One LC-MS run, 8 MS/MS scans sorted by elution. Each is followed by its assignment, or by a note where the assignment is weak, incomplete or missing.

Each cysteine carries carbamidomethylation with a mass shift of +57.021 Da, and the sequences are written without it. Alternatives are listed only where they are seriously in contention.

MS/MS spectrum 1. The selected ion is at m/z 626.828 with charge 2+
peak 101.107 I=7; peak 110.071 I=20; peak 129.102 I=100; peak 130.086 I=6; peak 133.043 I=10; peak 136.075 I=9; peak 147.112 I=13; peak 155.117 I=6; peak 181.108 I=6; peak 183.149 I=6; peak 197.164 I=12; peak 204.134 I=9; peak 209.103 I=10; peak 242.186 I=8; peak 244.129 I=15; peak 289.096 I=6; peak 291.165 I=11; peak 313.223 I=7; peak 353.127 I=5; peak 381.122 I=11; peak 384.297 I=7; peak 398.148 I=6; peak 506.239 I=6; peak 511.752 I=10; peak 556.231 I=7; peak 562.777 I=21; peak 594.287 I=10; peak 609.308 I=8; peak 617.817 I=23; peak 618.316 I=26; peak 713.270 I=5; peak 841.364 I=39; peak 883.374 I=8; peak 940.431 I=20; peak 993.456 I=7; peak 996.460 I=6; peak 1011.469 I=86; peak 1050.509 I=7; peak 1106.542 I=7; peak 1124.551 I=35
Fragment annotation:
- 147.112: y1 +K
- 204.134: y2 +G
- 291.165: y3 +S
- 841.364: y8
- 940.431: y9 +V
- 1011.469: y10 +A
- 506.239: y10^2
- 1124.551: y11 +I
- 562.777: y11^2
- 242.186: b2 +KI
- 313.223: b3 +A
- 1106.542: b11
- 129.102: y1-H2O
- 130.086: y1-NH3
- 993.456: y10-H2O
- 101.107: a1
- 617.817: precursor-H2O^2
- 618.316: precursor-NH3^2
Ranking:
* KIAVGIDNESGK, carrying a sodium ion in place of a proton (+21.982 Da) at an undetermined site [90%]
Neutral mass: 1251.641 Da

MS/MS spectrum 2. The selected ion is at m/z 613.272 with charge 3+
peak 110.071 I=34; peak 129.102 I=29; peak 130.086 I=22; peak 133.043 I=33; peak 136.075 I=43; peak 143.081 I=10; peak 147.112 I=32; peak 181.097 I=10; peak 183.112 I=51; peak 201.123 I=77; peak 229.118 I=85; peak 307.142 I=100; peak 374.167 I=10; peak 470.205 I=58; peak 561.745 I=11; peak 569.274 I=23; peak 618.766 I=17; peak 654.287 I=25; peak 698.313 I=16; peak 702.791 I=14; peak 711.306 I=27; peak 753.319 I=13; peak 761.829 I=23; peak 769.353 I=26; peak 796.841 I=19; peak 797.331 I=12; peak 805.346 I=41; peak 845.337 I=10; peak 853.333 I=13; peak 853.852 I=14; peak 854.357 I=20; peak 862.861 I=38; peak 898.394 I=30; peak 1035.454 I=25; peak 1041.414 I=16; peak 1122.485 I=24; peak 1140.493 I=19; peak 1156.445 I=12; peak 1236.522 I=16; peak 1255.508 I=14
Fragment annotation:
- 147.112: y1 +K
- 307.142: y2 +C
- 470.205: y3 +Y
- 569.274: y4 +V
- 769.353: y6 +GE(+14.02)
- 898.394: y7 +E
- 1035.454: y8 +H
- 1122.485: y9 +S
- 561.745: y9^2
- 1236.522: y10 +N
- 618.766: y10^2
- 654.287: y11^2 +A
- 711.306: y12^2 +N
- 761.829: y13^2 +T
- 805.346: y14^2 +S
- 862.861: y15^2 +D
- 229.118: b2 +LD
- 129.102: y1-H2O
- 130.086: y1-NH3
- 702.791: y12-NH3^2
- 753.319: y13-NH3^2
- 796.841: y14-NH3^2
- 853.852: y15-H2O^2
- 698.313: b7-H2O
- 201.123: a2
- 374.167: int(STNA)
- 110.071: Imm-H
- 133.043: Imm-C(cam)
- 136.075: Imm-Y
- 854.357: y15-H2O^2 13C
Ranking:
* LDSTNANSHEGE(+14.02)VYCK [70%]
* LDSTNANSHE(+14.02)GEVYCK [10%]
Localization is not certain.
Neutral mass: 1836.794 Da

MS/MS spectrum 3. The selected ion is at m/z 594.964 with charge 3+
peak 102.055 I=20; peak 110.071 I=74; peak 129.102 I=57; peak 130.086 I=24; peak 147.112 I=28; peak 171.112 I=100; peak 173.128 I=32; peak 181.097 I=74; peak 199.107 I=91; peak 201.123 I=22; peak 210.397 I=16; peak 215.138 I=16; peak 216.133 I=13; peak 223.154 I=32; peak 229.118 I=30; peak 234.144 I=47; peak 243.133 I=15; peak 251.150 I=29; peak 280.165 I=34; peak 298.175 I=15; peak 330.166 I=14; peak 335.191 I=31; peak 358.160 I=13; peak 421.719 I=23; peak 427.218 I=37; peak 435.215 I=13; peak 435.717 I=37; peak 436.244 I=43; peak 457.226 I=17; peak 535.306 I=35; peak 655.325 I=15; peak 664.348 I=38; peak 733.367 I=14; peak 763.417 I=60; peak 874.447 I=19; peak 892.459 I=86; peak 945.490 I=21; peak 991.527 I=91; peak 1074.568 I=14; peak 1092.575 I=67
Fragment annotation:
- 147.112: y1 +K
- 234.144: y2 +S
- 251.150: b2 +HL
- 129.102: y1-H2O
- 130.086: y1-NH3
- 216.133: y2-H2O
- 223.154: a2
- 102.055: Imm-E
- 110.071: Imm-H
Ranking:
* HLINEADDDKDGLLSK [60%]
Neutral mass: 1781.870 Da

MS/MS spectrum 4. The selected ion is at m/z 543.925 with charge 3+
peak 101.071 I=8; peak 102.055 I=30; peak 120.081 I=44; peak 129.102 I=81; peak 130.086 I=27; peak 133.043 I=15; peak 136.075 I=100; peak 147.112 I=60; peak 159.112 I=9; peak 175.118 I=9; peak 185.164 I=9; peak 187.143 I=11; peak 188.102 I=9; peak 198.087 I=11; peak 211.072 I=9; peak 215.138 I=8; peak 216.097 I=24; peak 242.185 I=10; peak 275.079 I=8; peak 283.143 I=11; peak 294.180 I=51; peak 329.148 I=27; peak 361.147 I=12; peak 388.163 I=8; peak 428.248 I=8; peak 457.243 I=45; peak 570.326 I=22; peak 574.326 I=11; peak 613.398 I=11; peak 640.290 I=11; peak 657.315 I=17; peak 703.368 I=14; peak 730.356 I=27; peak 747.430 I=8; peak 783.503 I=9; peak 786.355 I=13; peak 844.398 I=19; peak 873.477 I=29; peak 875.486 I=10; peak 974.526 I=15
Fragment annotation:
- 175.118: y1 +R
- 457.243: y4 +PGQ
- 570.326: y5 +L
- 730.356: y6 +C
- 844.398: y7 +N
- 786.355: b7
- 101.071: Imm-Q
- 133.043: Imm-C(cam)
Ranking:
* NALNNCVNCLPGQR [90%]
Neutral mass: 1628.753 Da

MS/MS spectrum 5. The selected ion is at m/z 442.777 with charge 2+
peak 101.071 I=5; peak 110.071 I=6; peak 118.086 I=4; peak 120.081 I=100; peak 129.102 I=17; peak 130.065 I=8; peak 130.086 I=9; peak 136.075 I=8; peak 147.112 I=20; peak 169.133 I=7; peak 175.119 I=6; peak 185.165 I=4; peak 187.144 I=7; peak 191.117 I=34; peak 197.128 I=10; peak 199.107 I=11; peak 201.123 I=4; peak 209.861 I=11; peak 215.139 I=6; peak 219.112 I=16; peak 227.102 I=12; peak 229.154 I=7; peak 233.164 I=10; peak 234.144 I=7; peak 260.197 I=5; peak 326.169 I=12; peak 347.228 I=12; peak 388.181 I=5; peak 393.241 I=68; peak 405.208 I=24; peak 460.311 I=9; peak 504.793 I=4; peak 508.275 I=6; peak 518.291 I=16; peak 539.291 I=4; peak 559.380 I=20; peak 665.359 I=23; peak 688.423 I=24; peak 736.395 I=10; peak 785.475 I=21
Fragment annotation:
- 147.112: y1 +K
- 260.197: y2 +L
- 347.228: y3 +S
- 460.311: y4 +I
- 559.380: y5 +V
- 688.423: y6 +E
- 785.475: y7 +P
- 393.241: y7^2
- 197.128: b2 +VP
- 326.169: b3 +E
- 129.102: y1-H2O
- 130.086: y1-NH3
- 169.133: a2
Ranking:
* VPEVISLK [99%]
Neutral mass: 883.539 Da

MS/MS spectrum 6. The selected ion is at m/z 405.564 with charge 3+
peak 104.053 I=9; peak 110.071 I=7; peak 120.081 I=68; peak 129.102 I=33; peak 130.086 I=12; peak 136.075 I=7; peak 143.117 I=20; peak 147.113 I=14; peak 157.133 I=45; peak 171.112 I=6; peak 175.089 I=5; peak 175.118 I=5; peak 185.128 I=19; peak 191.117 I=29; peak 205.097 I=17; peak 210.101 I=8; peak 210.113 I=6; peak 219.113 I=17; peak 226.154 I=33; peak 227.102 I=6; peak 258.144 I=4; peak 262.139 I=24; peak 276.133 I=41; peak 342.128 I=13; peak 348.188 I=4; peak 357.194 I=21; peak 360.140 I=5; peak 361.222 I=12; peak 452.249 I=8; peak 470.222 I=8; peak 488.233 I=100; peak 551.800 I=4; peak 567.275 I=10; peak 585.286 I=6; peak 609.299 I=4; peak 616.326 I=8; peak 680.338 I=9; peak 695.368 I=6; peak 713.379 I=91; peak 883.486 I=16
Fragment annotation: -
Ranking: no peptide assigned
Neutral mass: 1213.670 Da

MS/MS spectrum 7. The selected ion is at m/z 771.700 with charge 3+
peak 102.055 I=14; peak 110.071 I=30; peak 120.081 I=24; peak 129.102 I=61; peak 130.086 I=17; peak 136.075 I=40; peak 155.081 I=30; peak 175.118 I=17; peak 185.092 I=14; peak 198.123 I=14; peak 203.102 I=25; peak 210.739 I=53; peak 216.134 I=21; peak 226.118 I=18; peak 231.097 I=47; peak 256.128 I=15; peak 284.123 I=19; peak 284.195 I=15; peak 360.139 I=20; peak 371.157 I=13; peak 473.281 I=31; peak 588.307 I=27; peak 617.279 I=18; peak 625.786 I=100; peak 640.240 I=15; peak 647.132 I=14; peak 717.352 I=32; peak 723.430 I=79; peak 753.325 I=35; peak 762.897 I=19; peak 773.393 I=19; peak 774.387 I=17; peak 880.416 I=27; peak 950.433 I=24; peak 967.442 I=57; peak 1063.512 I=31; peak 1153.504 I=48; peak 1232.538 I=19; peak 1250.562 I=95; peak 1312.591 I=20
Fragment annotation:
- 175.118: y1 +R
- 473.281: y4 +ALN
- 588.307: y5 +D
- 717.352: y6 +E
- 880.416: y7 +Y
- 967.442: y8 +S
- 1153.504: y10 +GE
- 1250.562: y11 +P
- 625.786: y11^2
- 216.134: b2 +SK
- 950.433: b8
- 1063.512: b9 +L
- 1232.538: y11-H2O
- 617.279: y11-NH3^2
- 198.123: b2-H2O
- 155.081: int(PG)
- 226.118: int(PQ)
- 284.123: int(PGE)
- 371.157: int(PGES)
- 102.055: Imm-E
- 120.081: Imm-F
- 136.075: Imm-Y
Ranking:
* SKPQTCFTLPGESYEDALNR [99%]
Neutral mass: 2312.078 Da

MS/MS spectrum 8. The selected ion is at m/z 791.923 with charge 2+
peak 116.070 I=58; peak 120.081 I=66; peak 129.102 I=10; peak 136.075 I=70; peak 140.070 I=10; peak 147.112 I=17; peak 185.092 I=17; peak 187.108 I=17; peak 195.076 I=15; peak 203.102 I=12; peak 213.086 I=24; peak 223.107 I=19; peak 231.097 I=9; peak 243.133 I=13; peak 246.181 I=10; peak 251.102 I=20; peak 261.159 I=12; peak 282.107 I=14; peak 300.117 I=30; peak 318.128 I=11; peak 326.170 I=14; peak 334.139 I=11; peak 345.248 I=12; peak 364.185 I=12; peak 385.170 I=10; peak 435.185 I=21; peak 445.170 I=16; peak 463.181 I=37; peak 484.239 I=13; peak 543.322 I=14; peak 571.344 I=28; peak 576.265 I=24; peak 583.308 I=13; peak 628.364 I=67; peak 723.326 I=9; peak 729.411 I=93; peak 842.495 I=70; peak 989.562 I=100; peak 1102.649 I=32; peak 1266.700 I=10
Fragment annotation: -
Ranking: no reliable match
Neutral mass: 1581.831 Da

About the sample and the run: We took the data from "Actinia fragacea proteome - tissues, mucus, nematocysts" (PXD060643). The biological source of the sample is Actinia fragacea. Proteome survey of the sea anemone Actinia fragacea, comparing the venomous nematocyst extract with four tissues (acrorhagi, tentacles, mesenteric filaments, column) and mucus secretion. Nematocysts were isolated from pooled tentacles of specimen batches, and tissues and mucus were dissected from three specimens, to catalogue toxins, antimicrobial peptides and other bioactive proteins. Recorded for this sample: extract: SDT buffer protein extract, trypsin digest. The peptides come from proteins digested with trypsin. Data acquired on Q Exactive HF.